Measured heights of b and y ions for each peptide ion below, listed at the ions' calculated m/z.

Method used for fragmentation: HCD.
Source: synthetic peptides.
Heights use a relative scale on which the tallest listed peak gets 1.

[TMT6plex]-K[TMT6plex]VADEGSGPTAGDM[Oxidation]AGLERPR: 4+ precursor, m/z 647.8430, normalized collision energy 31
214.6400: 0.33 <y3^2+>
272.1717: 0.22 <y2>
343.7519: 0.11 <b2^2+>
379.2704: 0.22 <b3^2+>
436.7839: 1.00 <b4^2+>
473.2504: 0.78 <y8^2+>
501.3052: 0.22 <b5^2+>
573.3320: 0.22 <b7^2+>
601.8427: 0.44 <b8^2+>
700.8929: 0.33 <b10^2+>
727.4210: 0.11 <y6>
736.4115: 0.22 <b11^2+>
764.9222: 0.11 <b12^2+>
773.0668: 0.22 <b19^3+>
794.3808: 0.11 <y16^2+>
822.4357: 1.00 <b13^2+>
858.9021: 0.33 <y17^2+>

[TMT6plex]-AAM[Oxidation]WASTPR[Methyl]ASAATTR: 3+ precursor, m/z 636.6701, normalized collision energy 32
175.1190: 0.65 <y1>
276.1666: 0.05 <y2>
301.2073: 0.27 <b1>
339.1825: 0.05 <y7^2+>
372.2444: 0.18 <b2>
377.2143: 0.03 <y3>
448.2514: 0.05 <y4>
472.7672: 0.42 <y9^2+>
519.2798: 0.34 <b3>
523.2911: 0.19 <y10^2+>
566.8071: 0.06 <y11^2+>
602.3256: 0.15 <y12^2+>
606.3206: 1.00 <y6>
677.3577: 0.38 <y7>
695.3610: 0.26 <b11^2+>
705.3591: 0.20 <b4>
730.8795: 0.05 <b12^2+>
766.3981: 0.20 <b13^2+>
804.4016: 0.16 <y15^2+>
816.9219: 0.18 <b14^2+>
863.4283: 0.07 <b6>
867.4457: 0.25 <b15^2+>
964.4760: 0.09 <b7>

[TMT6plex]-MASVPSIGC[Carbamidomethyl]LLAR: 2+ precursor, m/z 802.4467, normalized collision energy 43
175.1190: 0.76 <y1>
246.1561: 0.11 <y2>
359.2401: 0.07 <y3>
361.2107: 0.70 <b1>
432.2478: 0.61 <b2>
472.3242: 0.07 <y4>
519.2798: 1.00 <b3>
618.3483: 0.57 <b4>
632.3549: 0.02 <y5>
689.3763: 0.07 <y6>
715.4010: 0.02 <b5>
802.4330: 0.16 <b6>
889.4924: 0.04 <y8>
915.5171: 0.02 <b7>
972.5386: 0.04 <b8>
986.5452: 0.21 <y9>
1085.6135: 0.02 <y10>
1132.5692: 0.02 <b9>
1172.6456: 0.03 <y11>
1243.6827: 0.05 <y12>
1358.7373: 0.01 <b11>

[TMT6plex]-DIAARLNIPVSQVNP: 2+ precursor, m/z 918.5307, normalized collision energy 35
116.0706: 0.11 <y1>
230.1135: 0.14 <y2>
345.1971: 0.17 <b1>
458.2812: 0.07 <b2>
492.2954: 0.05 <b7^2+>
529.3184: 0.05 <b3>
548.8375: 0.09 <b8^2+>
597.3638: 0.13 <b9^2+>
600.3555: 0.02 <b4>
646.8980: 0.19 <b10^2+>
690.4141: 0.25 <b11^2+>
754.4434: 1.00 <b12^2+>
756.4565: 0.03 <b5>
803.9775: 0.39 <b13^2+>
853.4778: 0.05 <y8>
860.9990: 0.64 <b14^2+>
869.5406: 0.03 <b6>
983.5836: 0.08 <b7>
1096.6676: 0.17 <b8>
1292.7888: 0.07 <b10>
1378.7802: 0.03 <y13>
1379.8208: 0.07 <b11>
1491.8641: 0.02 <y14>
1507.8794: 0.09 <b12>
1606.9478: 0.03 <b13>